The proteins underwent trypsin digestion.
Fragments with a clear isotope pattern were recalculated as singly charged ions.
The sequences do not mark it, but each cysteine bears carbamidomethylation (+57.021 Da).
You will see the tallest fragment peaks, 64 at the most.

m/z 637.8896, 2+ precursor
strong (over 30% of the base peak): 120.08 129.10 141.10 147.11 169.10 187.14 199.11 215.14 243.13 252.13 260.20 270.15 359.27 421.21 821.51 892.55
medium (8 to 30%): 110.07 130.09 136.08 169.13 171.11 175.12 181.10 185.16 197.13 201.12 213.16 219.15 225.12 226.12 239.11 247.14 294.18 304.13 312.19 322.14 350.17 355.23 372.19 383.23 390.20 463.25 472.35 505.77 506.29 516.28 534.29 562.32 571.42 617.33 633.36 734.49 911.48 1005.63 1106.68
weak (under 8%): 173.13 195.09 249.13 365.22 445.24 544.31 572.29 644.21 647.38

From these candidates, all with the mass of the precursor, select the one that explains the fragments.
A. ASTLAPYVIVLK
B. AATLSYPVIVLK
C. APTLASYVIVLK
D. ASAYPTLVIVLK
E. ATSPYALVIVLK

Best fit: C
For the b and y ions, the match counts are 6 for A, 5 for B, 13 for C, 5 for D and 5 for E.

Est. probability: 0.99
Peak assignments: y1 at 147.11, y2 at 260.20, y3 at 359.27, y4 at 472.35, y5 at 571.42, y6 at 734.49, y7 at 821.51, y8 at 892.55, y9 at 1005.63, y10 at 1106.68, b2 at 169.10, b3 at 270.15, b4 at 383.23, y1-H2O at 129.10, y1-NH3 at 130.09, b3-H2O at 252.13, b4-H2O at 365.22, a2 at 141.10, a4 at 355.23, int PTL-H2O at 294.18, int ASY-H2O at 304.13, int PTL at 312.19, int ASY at 322.14, int SYV at 350.17, int ASYV at 421.21, int SYVI at 463.25, imm(Y) at 136.08